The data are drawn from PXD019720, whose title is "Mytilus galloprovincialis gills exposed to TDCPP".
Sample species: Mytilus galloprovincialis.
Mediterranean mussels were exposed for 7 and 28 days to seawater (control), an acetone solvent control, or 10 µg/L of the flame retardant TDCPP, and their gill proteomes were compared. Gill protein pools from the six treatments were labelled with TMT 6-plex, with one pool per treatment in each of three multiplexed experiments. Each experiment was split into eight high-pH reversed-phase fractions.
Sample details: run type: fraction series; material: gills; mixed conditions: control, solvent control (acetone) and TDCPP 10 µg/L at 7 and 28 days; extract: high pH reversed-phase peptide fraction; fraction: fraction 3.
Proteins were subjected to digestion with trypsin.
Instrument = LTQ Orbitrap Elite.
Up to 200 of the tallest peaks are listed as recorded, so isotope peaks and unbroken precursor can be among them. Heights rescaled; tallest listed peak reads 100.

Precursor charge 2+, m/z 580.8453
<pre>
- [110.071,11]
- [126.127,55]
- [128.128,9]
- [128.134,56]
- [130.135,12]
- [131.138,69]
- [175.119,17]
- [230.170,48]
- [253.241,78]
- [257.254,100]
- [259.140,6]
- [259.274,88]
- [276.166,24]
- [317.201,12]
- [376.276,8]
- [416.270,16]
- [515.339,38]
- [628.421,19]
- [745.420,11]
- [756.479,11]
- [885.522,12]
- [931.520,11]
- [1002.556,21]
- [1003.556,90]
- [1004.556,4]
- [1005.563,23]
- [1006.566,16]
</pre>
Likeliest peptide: (+229.16)-SVVLQETR
Confidence: near certain
Alternative assignments: none close
PTMs: a TMT 6/10/11-plex tag on the N-terminus
Formula: C47[13C]4H90N13[15N]O16
Calculated monoisotopic mass: 1159.6764 Da
Error: -0.3 ppm
Share of listed intensity explained: 48%
From protein: Coatomer subunit gamma (MGAL_10B001934, A0A8B6BSR2)
Location: 25-32
Precursor neutral mass: 1159.676 Da
Peak annotations:
y1 175.119
y2 276.166
y6 745.420
b1 317.201
b2 416.270
b3 515.339
b4 628.421
b5 756.479
b6 885.522
y2-NH3 259.140
cleaved tag 230.170
tag reporter 126.127
tag reporter 128.128
tag reporter 128.134
tag reporter 130.135
tag reporter 131.138